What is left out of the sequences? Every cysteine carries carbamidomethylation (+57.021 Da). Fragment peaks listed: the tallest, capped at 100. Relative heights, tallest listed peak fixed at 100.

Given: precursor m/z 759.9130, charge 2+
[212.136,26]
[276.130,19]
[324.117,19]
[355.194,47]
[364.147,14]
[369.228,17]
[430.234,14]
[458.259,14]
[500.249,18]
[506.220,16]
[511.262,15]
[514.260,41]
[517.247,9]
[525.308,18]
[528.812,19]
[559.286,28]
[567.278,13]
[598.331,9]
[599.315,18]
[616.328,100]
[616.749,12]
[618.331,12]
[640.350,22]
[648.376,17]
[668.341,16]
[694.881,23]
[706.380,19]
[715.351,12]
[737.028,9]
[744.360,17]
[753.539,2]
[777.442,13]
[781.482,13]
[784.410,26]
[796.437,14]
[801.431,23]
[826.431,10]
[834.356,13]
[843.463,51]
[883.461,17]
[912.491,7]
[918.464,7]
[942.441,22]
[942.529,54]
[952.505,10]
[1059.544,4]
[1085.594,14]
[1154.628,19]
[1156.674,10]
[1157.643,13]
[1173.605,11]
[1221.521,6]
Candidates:
#1 AFGSTIVINPEKDK: 90%
Monoisotopic mass: 1517.8090 Da | Precursor error: +1.6 ppm | Share of listed intensity explained: 30% | Cleavages seen: 5 of 13 | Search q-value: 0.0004 | From protein: Cullin-4B (Cul4b, A2A432) | Observed mass: 1517.811 Da | Residues whose order the peaks leave open: A1-G3, T5-I6, I8-N9, P10-K14
Peak identities: y5+ = 616.328, y8+ = 942.529, y7+ = 843.463, b6-H2O+ = 559.286, b3+ = 276.130, y5-NH3+ = 599.315, y10+ = 1156.674, y7-NH3+ = 826.431, y5-H2O+ = 598.331

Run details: Taxonomy: Mus musculus. Sample conditions: material: sperm from caudal epididymis; time: 8 weeks old; multiplexed genotypes: Tmem232 knockout and wild type. enzyme=trypsin. MS/MS acquired on timsTOF Pro. The software merged each recognised isotope cluster into one peak at charge 1.